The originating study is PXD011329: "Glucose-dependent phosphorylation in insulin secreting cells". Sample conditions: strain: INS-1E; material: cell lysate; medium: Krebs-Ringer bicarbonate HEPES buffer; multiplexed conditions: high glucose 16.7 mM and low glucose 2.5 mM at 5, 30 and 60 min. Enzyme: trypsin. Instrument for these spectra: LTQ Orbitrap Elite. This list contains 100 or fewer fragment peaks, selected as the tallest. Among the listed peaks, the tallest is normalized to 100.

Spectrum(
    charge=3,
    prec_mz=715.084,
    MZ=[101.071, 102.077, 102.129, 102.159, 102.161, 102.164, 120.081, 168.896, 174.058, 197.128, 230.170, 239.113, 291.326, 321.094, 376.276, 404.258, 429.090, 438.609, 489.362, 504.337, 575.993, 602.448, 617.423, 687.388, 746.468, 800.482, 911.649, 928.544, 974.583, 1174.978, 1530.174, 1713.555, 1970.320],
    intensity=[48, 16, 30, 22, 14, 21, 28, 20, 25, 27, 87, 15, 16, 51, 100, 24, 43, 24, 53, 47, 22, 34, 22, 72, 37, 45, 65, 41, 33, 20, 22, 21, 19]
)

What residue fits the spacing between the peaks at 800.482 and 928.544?
Between the peaks lies a gap of 128.062, matching glutamine (Q), for which the residue mass is 128.059.

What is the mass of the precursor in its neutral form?
2142.230 Da, which is the difference m/z − 1.00728 multiplied by 3.

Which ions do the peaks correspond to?
Imm-Q (101.071), whole tag (230.170), y1 (376.276), y2 (504.337), y3 (617.423), b5 (687.388), y4 (746.468), b6 (800.482), b7 (928.544), y6 (974.583)

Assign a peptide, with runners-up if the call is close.
* [+229.1629]-LGGTELQQLEVELQK[+229.1629] [99%]

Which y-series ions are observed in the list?
y1, y2, y3, y4 and y6.

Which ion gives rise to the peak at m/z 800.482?
m/z 800.482 = b6; the first 6 residues (LGGTEL), charge 1+.

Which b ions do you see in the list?
b5, b6 and b7.

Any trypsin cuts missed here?
No.